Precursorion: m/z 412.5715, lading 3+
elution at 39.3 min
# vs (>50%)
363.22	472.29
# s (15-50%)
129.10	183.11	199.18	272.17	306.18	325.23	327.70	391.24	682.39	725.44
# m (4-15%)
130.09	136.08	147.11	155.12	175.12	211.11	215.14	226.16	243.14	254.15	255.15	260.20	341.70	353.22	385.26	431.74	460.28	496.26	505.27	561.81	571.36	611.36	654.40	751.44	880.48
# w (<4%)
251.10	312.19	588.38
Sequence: LLEEYKAEIK
Match confidence: 99%
Runners-up: none in contention
Modifications: none | Theoretical neutral mass: 1234.6809 Da | Error: +9.5 ppm | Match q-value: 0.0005 | Protein: DNA-binding protein (KIJ07_04650, A0ABS7V3P8) | Peptide ends: one end was not made by the enzyme
Matched peaks:
- 129.10: y1-H2O
- 130.09: y1-NH3
- 136.08: immonium Y
- 147.11: y1
- 199.18: a2
- 260.20: y2
- 431.74: y7-H2O^2+
- 460.28: y4
- 496.26: y8-H2O^2+
- 505.27: y8^2+
- 561.81: y9^2+
- 588.38: y5
- 751.44: y6
- 880.48: y7

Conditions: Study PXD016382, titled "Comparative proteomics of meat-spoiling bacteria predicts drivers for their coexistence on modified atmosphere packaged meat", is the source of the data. Recorded for this sample: material: bacterial cells; medium: meat simulation medium; time: exponential growth phase. Digested with trypsin. Peptides were fragmented with HCD and the spectra were recorded on Q Exactive HF-X.